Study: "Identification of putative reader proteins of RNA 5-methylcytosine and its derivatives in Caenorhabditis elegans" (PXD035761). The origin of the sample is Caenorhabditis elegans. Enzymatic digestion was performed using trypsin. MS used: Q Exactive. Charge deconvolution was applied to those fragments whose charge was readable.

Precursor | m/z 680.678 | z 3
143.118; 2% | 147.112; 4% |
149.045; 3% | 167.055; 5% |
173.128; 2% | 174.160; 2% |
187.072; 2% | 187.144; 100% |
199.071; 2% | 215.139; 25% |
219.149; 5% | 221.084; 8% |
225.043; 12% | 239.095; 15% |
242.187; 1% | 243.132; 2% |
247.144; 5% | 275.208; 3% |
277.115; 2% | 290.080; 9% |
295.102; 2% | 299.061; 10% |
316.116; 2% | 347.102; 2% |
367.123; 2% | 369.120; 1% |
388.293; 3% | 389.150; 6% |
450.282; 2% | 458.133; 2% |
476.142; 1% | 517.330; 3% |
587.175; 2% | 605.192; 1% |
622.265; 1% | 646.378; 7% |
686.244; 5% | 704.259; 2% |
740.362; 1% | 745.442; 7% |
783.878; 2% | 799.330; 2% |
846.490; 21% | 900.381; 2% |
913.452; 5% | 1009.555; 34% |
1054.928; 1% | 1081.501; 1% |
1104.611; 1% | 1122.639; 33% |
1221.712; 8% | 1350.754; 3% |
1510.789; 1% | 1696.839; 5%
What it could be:
#1 TLEGEC[+57.0215]EVLYTVEEIKK (99%)
Intensity explained: 74%
Cleavages seen: 14 of 16
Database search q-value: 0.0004
From protein: Vitellogenin-6 (vit-6, P18948)
Protein positions: 187-203
Taxon: Caenorhabditis elegans
Annotation: 147.112 [y1] | 187.072 [EG internal] | 187.144 [a2] | 215.139 [b2] | 242.187 [IK internal] | 243.132 [LE internal] | 275.208 [y2] | 290.080 [EC[+57.0215] internal] | 316.116 [EGE internal] | 347.102 [GEC[+57.0215] internal] | 388.293 [y3] | 389.150 [C[+57.0215]EV internal] | 476.142 [EGEC[+57.0215] internal] | 517.330 [y4] | 646.378 [y5] | 745.442 [y6] | 846.490 [y7] | 900.381 [b8-H2O] | 913.452 [y15(2+)] | 1009.555 [y8] | 1122.639 [y9] | 1221.712 [y10] | 1350.754 [y11] | 1510.789 [y12] | 1696.839 [y14]